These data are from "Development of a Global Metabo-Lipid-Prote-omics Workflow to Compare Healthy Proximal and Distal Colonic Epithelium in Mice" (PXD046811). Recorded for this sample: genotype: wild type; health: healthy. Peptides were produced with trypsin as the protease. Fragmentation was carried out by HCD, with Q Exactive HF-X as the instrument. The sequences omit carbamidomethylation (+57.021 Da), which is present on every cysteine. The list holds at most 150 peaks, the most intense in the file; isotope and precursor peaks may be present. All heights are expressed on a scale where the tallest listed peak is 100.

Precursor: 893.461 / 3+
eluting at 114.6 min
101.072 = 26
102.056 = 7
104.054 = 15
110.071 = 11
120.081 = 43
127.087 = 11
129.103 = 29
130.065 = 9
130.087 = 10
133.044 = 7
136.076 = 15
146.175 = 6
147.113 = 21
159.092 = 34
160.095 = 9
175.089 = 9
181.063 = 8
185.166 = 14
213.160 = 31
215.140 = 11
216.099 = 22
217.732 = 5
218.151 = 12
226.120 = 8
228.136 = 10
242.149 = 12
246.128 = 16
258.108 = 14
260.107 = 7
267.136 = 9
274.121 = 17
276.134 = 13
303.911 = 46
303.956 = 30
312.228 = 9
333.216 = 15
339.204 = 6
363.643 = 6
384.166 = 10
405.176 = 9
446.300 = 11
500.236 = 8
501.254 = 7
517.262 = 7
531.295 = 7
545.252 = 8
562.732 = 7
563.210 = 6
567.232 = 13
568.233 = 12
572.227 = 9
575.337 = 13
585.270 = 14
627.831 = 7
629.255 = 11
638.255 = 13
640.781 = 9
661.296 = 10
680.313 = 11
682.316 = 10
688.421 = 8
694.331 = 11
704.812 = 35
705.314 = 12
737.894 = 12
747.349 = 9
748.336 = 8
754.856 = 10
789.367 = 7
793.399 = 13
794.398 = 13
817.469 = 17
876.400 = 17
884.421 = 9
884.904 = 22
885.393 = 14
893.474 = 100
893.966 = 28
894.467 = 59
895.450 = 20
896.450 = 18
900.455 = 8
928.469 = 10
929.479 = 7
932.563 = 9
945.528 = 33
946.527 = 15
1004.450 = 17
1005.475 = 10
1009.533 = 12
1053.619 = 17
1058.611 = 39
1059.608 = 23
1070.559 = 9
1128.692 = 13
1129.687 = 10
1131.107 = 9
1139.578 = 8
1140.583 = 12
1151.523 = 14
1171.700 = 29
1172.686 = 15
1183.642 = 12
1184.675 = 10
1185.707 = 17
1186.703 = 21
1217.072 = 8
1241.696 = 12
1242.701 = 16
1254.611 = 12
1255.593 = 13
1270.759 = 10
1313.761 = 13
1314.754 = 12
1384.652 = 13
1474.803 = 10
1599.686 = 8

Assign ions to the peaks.
147.113 y1 +K
333.216 y3 +SV
446.300 y4 +L
575.337 y5 +E
688.421 y6 +L
817.469 y7 +E
945.528 y8 +Q
1058.611 y9 +L
1171.700 y10 +I
1270.759 y11 +V
1009.533 y18 2+
1131.107 y20 2+ +QD
661.296 b6
789.367 b8 +GA
876.400 b9 +S
1004.450 b10 +Q
1151.523 b11 +F
704.812 b13 2+ +QE
129.103 y1-H2O
130.087 y1-NH3
215.140 y4-NH3 2+
216.099 internal GAS
405.176 internal FQE
500.236 internal QELE
101.072 Imm-Q
102.056 Imm-E
104.054 Imm-M
120.081 Imm-F
705.314 b13 2+ isotope
946.527 y8 isotope
1059.608 y9 isotope

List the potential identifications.
1) KAMSQDGASQFQEVILQELELSVK (secure)

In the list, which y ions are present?
y1, y3, y4, y5, y6, y7, y8, y9, y10, y11, y18 and y20.

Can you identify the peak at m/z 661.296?
mz=661.296; ion=b6; description=the first 6 residues (KAMSQD), charge 1+

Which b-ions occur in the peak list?
b6, b8, b9, b10, b11 and b13.